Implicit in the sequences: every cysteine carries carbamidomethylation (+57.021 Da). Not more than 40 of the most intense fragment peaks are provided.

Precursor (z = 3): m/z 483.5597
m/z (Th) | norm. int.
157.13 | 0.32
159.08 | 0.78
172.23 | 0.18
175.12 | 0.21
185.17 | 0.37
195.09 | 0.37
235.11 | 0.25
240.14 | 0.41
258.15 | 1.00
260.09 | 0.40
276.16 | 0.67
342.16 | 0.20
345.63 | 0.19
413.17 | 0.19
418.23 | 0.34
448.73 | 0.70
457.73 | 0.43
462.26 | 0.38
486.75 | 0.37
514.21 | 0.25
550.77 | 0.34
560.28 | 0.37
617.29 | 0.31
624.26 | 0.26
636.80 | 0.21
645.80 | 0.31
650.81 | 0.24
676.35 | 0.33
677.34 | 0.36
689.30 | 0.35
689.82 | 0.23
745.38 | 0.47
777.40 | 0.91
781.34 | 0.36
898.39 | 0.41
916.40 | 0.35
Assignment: ASGDFGHTVDSVEK
P(correct): 99%
Mass error: -0.5 ppm
Backbone bonds with an ion: 7 of 13
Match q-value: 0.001
Observed mass: 1447.657 Da
Stretches of unproven order: A1-S2, D4-G6, V9-D10, S11-V12, E13-K14
Matched peaks: 258.15: y2-H2O; 777.40: y7; 159.08: b2; 448.73: y8-H2O²⁺; 276.16: y2; 457.73: y8²⁺; 260.09: int. SGD; 462.26: y4; 195.09: int. GH; 550.77: y10-H2O²⁺; 676.35: y6; 617.29: y11²⁺; 645.80: y12²⁺; 636.80: y12-H2O²⁺; 342.16: int. FGH

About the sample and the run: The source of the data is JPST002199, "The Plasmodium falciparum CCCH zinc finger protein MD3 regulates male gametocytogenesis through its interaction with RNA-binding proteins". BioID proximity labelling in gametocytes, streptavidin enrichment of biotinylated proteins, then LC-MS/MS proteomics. Recorded for this sample: organism: Plasmodium falciparum. The proteins had been digested by trypsin. How were the ions fragmented? By HCD.